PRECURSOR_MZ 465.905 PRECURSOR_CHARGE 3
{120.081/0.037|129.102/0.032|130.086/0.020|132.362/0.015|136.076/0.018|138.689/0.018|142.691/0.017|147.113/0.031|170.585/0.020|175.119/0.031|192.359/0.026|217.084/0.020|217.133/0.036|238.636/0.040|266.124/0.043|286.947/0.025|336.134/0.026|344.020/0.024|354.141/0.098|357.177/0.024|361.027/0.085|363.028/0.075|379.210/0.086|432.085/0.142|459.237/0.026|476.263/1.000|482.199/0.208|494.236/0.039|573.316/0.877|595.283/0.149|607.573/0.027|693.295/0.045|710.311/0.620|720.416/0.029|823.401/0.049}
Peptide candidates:
1) DTHQIDLPPFGR 99%
Mods: none
Theoretical neutral mass: 1394.6943 Da
Share of listed intensity explained: 84%
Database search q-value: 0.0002
Observed mass: 1394.693 Da
Order not fixed by the main ion series: D1-T2, F10-G11
Ions assigned:
m/z 476.263: y4
m/z 573.316: y5
m/z 710.311: b6
m/z 482.199: b4
m/z 595.283: b5
m/z 354.141: b3
m/z 379.210: y3
m/z 823.401: b7
m/z 693.295: b6-NH3
m/z 266.124: int. HQ
m/z 238.636: y4++
m/z 494.236: int. HQID
m/z 120.081: F immonium
m/z 175.119: y1
m/z 336.134: b3-H2O
m/z 459.237: y4-NH3
m/z 357.177: int. QID
m/z 217.084: b2

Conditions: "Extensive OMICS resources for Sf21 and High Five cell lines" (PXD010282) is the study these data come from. The study covers Spodoptera frugiperda and Trichoplusia ni. Sample details: strain: High Five; material: cells; extract: tryptic peptides, high pH reversed-phase prefractionated; method: MaxQuant Andromeda peak list, HCD FTMS. The digest was prepared with trypsin. Charge deconvolution was applied to those fragments whose charge was readable.